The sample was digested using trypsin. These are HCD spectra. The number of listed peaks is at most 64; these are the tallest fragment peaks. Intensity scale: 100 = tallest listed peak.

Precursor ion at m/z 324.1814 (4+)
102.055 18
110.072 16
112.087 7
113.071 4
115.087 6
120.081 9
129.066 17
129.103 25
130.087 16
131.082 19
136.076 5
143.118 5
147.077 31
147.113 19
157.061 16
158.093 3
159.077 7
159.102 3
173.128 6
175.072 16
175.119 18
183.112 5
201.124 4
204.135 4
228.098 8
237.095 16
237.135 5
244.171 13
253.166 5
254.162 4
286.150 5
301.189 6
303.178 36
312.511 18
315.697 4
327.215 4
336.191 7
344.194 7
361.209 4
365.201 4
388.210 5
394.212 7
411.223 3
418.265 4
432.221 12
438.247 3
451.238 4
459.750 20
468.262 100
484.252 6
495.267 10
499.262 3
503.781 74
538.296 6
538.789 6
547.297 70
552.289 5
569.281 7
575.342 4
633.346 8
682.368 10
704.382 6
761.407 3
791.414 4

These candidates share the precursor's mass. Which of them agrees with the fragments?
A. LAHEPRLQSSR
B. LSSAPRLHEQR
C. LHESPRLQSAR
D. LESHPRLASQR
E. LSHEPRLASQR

Answer: B
Matched ions (b and y): 4 for A, 13 for B, 2 for C, 3 for D and 6 for E.

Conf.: high
Annotation: Imm-E = 102.055, Imm-H = 110.072, Imm-R-NH3 = 112.087, internal SA-CO = 131.082, internal SS-CO = 147.077, internal SS-H2O = 157.061, y1-NH3 = 158.093, internal SA = 159.077, a2 = 173.128, internal SS = 175.072, y1 = 175.119, b2-H2O = 183.112, b2 = 201.124, internal PR = 254.162, y2-NH3 = 286.150, y2 = 303.178, y7 3+ = 312.511, y8 3+ = 336.191, y9 3+ = 365.201, y10 3+ = 394.212, y6-NH3 2+ = 411.223, y3 = 432.221, y7-NH3 2+ = 459.750, y7 2+ = 468.262, y8-NH3 2+ = 495.267, y8 2+ = 503.781, y9-H2O 2+ = 538.296, y9-NH3 2+ = 538.789, y9 2+ = 547.297, y4 = 569.281, internal PRLHE = 633.346, y5 = 682.368, internal PRLHEQ = 761.407